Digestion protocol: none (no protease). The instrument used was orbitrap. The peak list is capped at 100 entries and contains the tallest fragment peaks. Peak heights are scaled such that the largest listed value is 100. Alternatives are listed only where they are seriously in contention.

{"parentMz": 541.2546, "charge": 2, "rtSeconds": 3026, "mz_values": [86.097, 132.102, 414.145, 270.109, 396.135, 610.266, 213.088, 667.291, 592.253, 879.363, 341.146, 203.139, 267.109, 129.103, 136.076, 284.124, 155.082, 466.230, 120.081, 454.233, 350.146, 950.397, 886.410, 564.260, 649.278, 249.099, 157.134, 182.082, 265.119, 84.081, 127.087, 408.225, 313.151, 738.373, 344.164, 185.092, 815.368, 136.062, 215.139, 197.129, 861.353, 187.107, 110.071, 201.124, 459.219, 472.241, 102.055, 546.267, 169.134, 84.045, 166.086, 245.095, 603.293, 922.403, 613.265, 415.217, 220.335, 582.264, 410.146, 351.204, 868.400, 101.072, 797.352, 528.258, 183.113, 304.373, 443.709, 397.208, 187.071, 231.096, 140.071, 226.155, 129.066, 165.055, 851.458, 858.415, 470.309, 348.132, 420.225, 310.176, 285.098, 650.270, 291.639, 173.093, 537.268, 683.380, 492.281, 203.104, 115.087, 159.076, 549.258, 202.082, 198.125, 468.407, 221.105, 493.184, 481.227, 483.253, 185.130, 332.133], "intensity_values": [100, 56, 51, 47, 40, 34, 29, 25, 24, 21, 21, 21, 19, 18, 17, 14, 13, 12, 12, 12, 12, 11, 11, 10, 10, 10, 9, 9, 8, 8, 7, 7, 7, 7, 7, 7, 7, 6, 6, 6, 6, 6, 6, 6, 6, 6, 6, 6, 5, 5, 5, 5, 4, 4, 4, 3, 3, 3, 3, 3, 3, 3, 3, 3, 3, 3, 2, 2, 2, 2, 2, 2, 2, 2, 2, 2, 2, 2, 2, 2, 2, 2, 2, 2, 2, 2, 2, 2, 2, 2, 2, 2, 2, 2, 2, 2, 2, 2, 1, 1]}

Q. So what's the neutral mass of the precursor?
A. Mass (neutral) 1080.495 Da, computed as (m/z − 1.00728) × 2.

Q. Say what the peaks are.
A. 84.045 (immonium E-H2O); 86.097 (immonium L/I); 102.055 (a1); 110.071 (immonium H); 127.087 (GP-CO internal); 132.102 (y1); 155.082 (GP internal); 159.076 (DA-CO internal); 169.134 (PV-CO internal); 185.092 (PD-CO internal); 185.130 (y2-H2O); 187.071 (DA internal); 197.129 (PV internal); 203.139 (y2); 213.088 (PD internal); 245.095 (M[Oxidation]P internal); 249.099 (b2-H2O); 267.109 (b2); 270.109 (GPD internal); 284.124 (PDA internal); 341.146 (GPDA internal); 344.164 (M[Oxidation]PV internal); 350.146 (b3-CH4SO); 351.204 (PVGP internal); 396.135 (b3-H2O); 397.208 (y4-H2O); 414.145 (b3); 415.217 (y4); 454.233 (y5-H2O); 466.230 (PVGPD internal); 472.241 (y5); 481.227 (HM[Oxidation]PV internal); 493.184 (b4-H2O); 537.268 (PVGPDA internal); 546.267 (b5-CH4SO); 592.253 (b5-H2O); 603.293 (b6-CH4SO); 610.266 (b5); 649.278 (b6-H2O); 667.291 (b6); 815.368 (b8-CH4SO); 861.353 (b8-H2O); 879.363 (b8); 886.410 (b9-CH4SO); 950.397 (b9)

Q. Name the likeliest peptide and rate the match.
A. EHM[Oxidation]PVGPDAI (prob. 99%)

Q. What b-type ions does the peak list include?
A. b2, b3, b5, b6, b8 and b9.